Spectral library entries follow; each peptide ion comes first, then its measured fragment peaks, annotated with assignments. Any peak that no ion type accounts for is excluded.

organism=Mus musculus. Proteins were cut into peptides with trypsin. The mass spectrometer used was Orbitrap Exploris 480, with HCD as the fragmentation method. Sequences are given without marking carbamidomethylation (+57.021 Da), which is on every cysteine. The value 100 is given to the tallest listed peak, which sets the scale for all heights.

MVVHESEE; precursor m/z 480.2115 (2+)
mz:110.071 int:33 = imm(H)
mz:130.050 int:27 = y1-H2O
mz:148.061 int:82 = y1
mz:203.122 int:100 = a2
mz:231.117 int:26 = b2
mz:259.093 int:20 = y2-H2O
mz:336.203 int:7 = VVH internal
mz:366.178 int:25 = VHE internal
mz:465.247 int:10 = VVHE internal
mz:467.237 int:13 = b4
mz:483.184 int:10 = HESE internal
mz:596.284 int:14 = b5
mz:630.236 int:20 = y5
mz:665.314 int:11 = b6-H2O
mz:683.315 int:25 = b6
mz:711.295 int:13 = y6-H2O
mz:729.299 int:31 = y6
mz:794.351 int:13 = b7-H2O
mz:810.361 int:8 = y7-H2O
mz:812.358 int:15 = b7
mz:828.375 int:25 = y7
Confidence: confident, 99%